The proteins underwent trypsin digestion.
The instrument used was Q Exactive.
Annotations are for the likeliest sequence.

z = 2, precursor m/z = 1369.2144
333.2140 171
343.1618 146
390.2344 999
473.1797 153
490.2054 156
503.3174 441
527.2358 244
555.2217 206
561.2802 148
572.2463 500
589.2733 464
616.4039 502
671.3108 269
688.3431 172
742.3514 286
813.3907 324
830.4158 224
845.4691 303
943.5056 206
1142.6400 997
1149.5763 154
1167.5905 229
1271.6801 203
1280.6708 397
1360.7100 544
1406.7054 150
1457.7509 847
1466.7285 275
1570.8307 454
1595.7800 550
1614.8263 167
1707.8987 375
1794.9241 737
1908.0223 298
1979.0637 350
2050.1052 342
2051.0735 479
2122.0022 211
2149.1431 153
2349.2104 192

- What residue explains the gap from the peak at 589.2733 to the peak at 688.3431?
  A residue mass of 99.0684, that of valine (V), matches the observed gap of 99.0698.

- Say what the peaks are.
  333.21 is y3; 343.16 is internal IND; 390.23 is y4; 473.18 is b5-17; 490.21 is b5; 503.32 is y5; 561.28 is a6; 572.25 is b6-17; 589.27 is b6; 616.40 is y6; 671.31 is b7-17; 688.34 is b7; 742.35 is b8-17; 813.39 is b9-17; 830.42 is b9; 845.47 is y8; 943.51 is b10; 1142.64 is y11; 1149.58 is b12-18; 1167.59 is b12; 1271.68 is y12; 1280.67 is b13; 1360.71 is prec-17^2; 1457.75 is y14; 1466.73 is b15; 1570.83 is y15; 1595.78 is b16; 1707.90 is y16; 1794.92 is y17; 1908.02 is y18; 1979.06 is y19; 2050.11 is y20; 2122.00 is b21; 2149.14 is y21

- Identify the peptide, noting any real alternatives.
  NFGGNVVAAISHLGEEPSINDLIGSVK (prob. 0.99)